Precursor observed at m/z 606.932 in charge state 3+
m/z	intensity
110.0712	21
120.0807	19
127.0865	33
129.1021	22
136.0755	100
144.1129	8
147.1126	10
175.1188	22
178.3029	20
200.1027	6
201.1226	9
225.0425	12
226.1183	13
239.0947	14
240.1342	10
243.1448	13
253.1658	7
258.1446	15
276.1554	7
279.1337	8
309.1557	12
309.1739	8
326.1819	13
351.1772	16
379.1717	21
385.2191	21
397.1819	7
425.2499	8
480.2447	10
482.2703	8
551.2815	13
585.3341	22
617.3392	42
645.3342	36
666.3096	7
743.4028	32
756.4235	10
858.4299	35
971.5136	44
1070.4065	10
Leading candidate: IRDPYYDDDDAGFEK
Probability correct: 99%
Elemental formula: C80H111N19O30
Theoretical neutral mass: 1817.7744 Da
Bond coverage: 8 of 14
Protein match: Low molecular weight phosphotyrosine protein phosphatase (O3P69_006364, A0AAW0U2B2)
Neutral mass: 1817.774 Da
Termini: one end was not made by the enzyme
What each peak is:
110.0712	21	?
120.0807	19	F immonium
127.0865	33	b2-NH3++
129.1021	22	y1-H2O
136.0755	100	Y immonium
144.1129	8	?
147.1126	10	y1
175.1188	22	?
178.3029	20	?
200.1027	6	?
201.1226	9	?
225.0425	12	?
226.1183	13	?
239.0947	14	?
240.1342	10	?
243.1448	13	?
253.1658	7	b2-NH3
258.1446	15	y2-H2O
276.1554	7	y2
279.1337	8	?
309.1557	12	?
309.1739	8	?
326.1819	13	?
351.1772	16	?
379.1717	21	?
385.2191	21	b3
397.1819	7	?
425.2499	8	?
480.2447	10	y4
482.2703	8	b4
551.2815	13	y5
585.3341	22	?
617.3392	42	a5
645.3342	36	b5
666.3096	7	y6
743.4028	32	?
756.4235	10	?
858.4299	35	?
971.5136	44	?
1070.4065	10	?

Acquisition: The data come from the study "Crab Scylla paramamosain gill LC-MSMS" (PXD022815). The sample originates from Scylla paramamosain. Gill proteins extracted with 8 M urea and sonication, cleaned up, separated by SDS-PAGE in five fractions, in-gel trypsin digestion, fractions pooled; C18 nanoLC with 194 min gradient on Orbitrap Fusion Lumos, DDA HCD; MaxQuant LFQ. Digested with trypsin. Spectra were recorded on Orbitrap Fusion Lumos using HCD fragmentation.